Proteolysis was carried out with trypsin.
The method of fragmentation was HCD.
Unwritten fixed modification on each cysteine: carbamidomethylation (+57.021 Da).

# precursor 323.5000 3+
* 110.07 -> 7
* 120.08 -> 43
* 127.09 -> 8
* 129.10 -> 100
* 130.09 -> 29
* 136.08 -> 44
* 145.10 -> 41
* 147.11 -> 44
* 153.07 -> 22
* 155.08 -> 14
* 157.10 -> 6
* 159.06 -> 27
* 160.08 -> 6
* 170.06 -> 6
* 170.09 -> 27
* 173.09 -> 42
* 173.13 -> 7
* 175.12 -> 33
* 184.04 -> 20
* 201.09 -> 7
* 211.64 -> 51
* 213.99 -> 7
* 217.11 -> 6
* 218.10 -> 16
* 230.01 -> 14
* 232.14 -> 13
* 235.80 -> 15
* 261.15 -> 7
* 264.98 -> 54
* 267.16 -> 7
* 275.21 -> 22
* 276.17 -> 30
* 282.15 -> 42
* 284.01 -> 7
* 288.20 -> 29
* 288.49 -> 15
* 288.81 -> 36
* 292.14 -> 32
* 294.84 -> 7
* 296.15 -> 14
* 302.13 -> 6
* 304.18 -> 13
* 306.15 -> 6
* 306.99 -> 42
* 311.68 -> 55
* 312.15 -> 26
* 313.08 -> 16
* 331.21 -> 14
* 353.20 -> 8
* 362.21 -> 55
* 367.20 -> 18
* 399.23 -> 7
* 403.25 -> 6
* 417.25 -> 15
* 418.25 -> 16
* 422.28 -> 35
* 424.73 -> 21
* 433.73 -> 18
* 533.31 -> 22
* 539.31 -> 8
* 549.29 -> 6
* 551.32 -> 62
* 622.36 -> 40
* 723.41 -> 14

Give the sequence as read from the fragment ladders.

Precursor m/z = 323.5000, charge = 3+, neutral mass = 967.478 Da.

Starting from water plus a proton (19.018), the y series reads from the C-terminus:
y1 147.11: +128.09 = K
y2 275.21: +128.10 = K
y3 422.28: +147.07 = F
y4 551.32: +129.04 = E
y5 622.36: +71.04 = A
y6 723.41: +101.05 = T
Delta (MH+ - last y): 245.08 = a gap (could be M + N, in either order)

Result: (245.08 Da)TAEFKK, incomplete where a mass is shown.

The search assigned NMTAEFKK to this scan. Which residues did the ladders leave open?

NM accounts for the 245.08 gap (calc. 245.083).
The whole peptide comes to 967.480 Da, against 967.478 measured.

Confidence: 0.99
Marked peaks:
| m/z | ion |
|---|---|
| 147.11 | y_1 |
| 275.21 | y_2 |
| 422.28 | y_3 |
| 211.64 | y_3(2+) |
| 551.32 | y_4 |
| 622.36 | y_5 |
| 311.68 | y_5(2+) |
| 723.41 | y_6 |
| 362.21 | y_6(2+) |
| 129.10 | y_1-18 |
| 130.09 | y_1-17 |
| 533.31 | y_4-18 |
| 267.16 | y_4-18(2+) |
| 353.20 | y_6-18(2+) |
| 218.10 | a_2 |
| 302.13 | internal TAE |
| 120.08 | imm(F) |